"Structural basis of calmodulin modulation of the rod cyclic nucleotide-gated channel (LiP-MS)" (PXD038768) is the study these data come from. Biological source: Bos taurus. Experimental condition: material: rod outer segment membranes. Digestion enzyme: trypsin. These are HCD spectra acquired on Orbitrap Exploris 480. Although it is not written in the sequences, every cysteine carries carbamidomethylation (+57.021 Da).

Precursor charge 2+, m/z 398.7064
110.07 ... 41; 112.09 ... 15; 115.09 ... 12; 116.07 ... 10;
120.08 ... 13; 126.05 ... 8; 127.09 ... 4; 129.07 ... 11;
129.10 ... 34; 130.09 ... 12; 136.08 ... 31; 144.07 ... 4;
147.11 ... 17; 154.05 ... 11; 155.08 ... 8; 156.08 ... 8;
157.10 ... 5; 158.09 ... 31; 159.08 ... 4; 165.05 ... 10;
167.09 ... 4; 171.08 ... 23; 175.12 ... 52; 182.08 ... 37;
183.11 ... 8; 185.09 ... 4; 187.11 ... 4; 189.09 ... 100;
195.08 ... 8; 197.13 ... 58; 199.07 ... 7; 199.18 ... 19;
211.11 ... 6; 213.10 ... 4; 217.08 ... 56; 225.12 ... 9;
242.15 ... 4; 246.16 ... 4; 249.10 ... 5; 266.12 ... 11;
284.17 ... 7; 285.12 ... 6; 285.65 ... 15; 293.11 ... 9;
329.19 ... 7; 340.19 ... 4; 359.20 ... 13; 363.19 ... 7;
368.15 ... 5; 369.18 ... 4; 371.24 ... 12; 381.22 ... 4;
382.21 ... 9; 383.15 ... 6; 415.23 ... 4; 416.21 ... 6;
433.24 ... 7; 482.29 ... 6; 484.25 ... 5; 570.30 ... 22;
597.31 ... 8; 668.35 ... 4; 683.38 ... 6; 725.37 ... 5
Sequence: AGADVHAR 0.99
Modified residues: none
Molecular formula: C32H53N13O11
Theoretical neutral mass: 795.3987 Da
Error: -0.6 ppm
Cleavages seen: 6 of 7
Species: Bos taurus
Measured neutral mass: 795.398 Da
Fragment assignments: y1 175.12, y2 246.16, y4 482.29, y5 597.31, y6 668.35, y7 725.37, y7 2+ 363.19, b2 129.07, y1-NH3 158.09, imm H 110.07, imm R-NH3 112.09